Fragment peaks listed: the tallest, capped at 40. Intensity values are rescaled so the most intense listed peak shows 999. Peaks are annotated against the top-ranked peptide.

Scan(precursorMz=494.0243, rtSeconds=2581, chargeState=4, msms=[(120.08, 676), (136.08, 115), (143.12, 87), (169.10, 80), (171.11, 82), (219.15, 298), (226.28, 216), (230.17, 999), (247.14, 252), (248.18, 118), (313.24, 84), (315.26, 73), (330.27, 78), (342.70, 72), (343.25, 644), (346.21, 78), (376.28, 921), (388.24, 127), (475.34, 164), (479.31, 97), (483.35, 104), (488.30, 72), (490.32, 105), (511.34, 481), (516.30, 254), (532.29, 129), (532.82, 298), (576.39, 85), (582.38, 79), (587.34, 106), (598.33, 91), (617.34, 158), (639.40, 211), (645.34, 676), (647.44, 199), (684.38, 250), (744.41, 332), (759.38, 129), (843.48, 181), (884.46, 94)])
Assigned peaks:
| m/z | ion |
|---|---|
| 376.28 | y1 |
| 490.32 | y2 |
| 587.34 | y3 |
| 684.38 | y4 |
| 342.70 | y4²⁺ |
| 884.46 | y6 |
| 388.24 | b2 |
| 516.30 | b3 |
| 645.34 | b4 |
| 744.41 | b5 |
| 843.48 | b6 |
| 488.30 | a3 |
| 617.34 | a4 |
| 143.12 | int VA-CO |
| 171.11 | int VA |
| 219.15 | int VF-CO |
| 247.14 | int VF |
| 346.21 | int VVF |
| 120.08 | imm(F) |
| 230.17 | intact tag |
Peptide call: [+229.1629]-TGQEVVFVAEPD[-18.0106]NK[+229.1629], very likely
Cleavages seen: 10 of 13
Protein: Dolichyl-diphosphooligosaccharide--protein glycosyltransferase subunit 2 (RPN2, P04844)
Order taken from the database: T1-G2, F7-V8, A9-E10

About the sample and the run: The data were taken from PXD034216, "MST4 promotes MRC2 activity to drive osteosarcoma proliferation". Taxon: Homo sapiens. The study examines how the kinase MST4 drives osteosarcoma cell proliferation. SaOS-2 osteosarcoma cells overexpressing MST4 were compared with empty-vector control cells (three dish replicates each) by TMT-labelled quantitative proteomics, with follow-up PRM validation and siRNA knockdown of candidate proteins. Sample details: strain: SaOS-2; material: osteosarcoma cells; tmt mix: MST4 overexpression and empty vector control, three replicates each. The protease used was trypsin. Tandem mass spectra were obtained on Orbitrap Fusion by means of HCD fragmentation.